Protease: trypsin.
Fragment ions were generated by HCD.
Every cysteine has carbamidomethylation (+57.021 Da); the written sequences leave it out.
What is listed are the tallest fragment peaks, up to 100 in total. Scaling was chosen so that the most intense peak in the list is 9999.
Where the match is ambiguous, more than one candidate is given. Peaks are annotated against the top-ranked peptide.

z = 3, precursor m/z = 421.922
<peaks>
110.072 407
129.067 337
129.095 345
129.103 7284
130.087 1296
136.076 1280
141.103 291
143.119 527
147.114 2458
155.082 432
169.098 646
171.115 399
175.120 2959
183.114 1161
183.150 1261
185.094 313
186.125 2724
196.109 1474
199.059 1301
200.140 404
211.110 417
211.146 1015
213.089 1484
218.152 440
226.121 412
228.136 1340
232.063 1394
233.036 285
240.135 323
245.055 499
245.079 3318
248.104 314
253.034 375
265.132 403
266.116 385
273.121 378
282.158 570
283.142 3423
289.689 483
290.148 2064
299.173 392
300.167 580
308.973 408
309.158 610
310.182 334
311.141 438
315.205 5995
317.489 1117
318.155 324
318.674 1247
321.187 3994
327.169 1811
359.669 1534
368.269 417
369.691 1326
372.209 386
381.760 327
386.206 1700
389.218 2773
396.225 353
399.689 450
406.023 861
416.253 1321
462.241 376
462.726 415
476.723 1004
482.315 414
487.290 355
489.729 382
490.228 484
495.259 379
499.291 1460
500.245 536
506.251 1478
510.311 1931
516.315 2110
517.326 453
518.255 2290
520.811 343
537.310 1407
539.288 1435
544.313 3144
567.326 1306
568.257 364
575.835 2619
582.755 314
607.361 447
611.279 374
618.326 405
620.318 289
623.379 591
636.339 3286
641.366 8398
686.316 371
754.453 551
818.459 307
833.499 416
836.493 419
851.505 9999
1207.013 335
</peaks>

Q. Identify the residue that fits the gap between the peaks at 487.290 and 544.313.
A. Gap of 57.023 observed, consistent with residue mass 57.021 for glycine (G).

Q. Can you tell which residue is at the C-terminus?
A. Lysine, K.

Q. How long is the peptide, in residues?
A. Peptide length = 13 residues.

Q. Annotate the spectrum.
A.
y1 +K	147.114
y2 +A	218.152
y3 +P	315.205
y4 +T	416.253
y5 +A	487.290
y6 +G	544.313
y7 +P	641.366
y7^2	321.187
y8 +L	754.453
y9 +P	851.505
y12^2 +NGK	575.835
b2 +IN	228.136
b5 +GKP	510.311
y1-H2O	129.103
y1-NH3	130.087
y9-H2O	833.499
y12-NH3^2	567.326
b2-NH3	211.110
b4-NH3	396.225
a2	200.140
a5	482.315
int. PGA	226.121
int. NGK	300.167
int. PGAT	327.169
int. PGATPA	495.259
int. PLPGAT	537.310

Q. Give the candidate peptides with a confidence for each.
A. INGKPLPGATPAK
Chance of being right: 0.99

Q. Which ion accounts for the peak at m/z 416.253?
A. m/z: 416.253 | Ion: y4 | Description: the last 4 residues (TPAK), charge 1+